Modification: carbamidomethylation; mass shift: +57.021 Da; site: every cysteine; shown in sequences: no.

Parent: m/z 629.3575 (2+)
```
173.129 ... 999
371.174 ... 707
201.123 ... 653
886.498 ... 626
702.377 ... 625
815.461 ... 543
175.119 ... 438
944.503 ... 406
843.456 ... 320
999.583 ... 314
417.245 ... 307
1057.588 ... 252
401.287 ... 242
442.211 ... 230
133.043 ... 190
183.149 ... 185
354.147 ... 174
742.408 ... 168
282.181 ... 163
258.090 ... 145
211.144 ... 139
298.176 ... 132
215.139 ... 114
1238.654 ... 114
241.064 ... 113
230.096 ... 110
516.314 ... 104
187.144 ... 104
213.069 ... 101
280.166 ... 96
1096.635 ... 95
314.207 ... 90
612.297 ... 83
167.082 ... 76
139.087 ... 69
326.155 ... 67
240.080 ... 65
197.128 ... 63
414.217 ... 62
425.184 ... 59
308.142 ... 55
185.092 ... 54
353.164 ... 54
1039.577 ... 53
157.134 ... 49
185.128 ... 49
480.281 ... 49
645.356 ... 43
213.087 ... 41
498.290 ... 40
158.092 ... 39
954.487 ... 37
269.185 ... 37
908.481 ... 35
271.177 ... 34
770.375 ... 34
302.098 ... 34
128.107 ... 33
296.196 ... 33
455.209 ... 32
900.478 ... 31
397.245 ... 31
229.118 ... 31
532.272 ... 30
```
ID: SILTTLPDLER
Match probability: 98%
Next best: none found
Chemical formula: C55H96N14O19
Monoisotopic mass: 1256.6976 Da
Matched intensity: 38%
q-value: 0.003
Stretches of unproven order: S1-I2, L6-P7, L9-E10
Annotated peaks:
- y1-NH3, 158.092
- a2, 173.129
- y1, 175.119
- b2, 201.123
- b3-H2O, 296.196
- b3, 314.207
- b4-H2O, 397.245
- y3, 417.245
- b5-H2O, 498.290
- y4, 532.272
- y5-NH3, 612.297
- y6, 742.408
- y7, 843.456
- y8, 944.503
- y9-H2O, 1039.577
- y9, 1057.588

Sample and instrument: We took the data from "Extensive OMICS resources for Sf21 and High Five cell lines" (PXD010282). The study's record names Spodoptera frugiperda and Trichoplusia ni. Experimental condition: strain: Sf21; material: cells; extract: tryptic peptides, high pH reversed-phase prefractionated; method: MaxQuant Andromeda peak list, HCD FTMS. The proteins had been digested by trypsin. The software merged each recognised isotope cluster into one peak at charge 1.